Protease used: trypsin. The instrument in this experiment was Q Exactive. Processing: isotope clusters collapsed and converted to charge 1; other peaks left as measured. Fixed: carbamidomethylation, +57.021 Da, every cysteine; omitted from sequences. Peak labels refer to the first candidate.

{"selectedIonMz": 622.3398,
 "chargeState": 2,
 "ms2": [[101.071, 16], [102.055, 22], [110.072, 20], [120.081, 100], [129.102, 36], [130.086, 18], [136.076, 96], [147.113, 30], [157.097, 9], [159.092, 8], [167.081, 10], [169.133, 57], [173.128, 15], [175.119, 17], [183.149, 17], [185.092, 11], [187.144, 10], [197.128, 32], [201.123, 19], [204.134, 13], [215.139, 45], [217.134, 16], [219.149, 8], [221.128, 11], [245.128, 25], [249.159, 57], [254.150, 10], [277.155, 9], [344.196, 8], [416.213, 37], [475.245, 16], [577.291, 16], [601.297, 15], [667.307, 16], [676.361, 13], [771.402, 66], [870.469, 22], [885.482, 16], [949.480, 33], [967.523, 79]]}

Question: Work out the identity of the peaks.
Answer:
147.113: y1
601.297: y5
771.402: y7
870.469: y8
967.523: y9
277.155: b2
129.102: y1-18
130.086: y1-17
249.159: a2
157.097: int. VG
169.133: int. PV-28
197.128: int. PV
254.150: int. PVG
120.081: F immonium
136.076: Y immonium

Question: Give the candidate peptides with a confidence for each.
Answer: YLPVGLFGYSK
Confidence in the match: 0.99
Other contenders: -

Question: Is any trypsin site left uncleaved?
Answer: No missed sites.

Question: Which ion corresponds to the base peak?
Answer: m/z 120.081 is F immonium: the immonium ion of phenylalanine.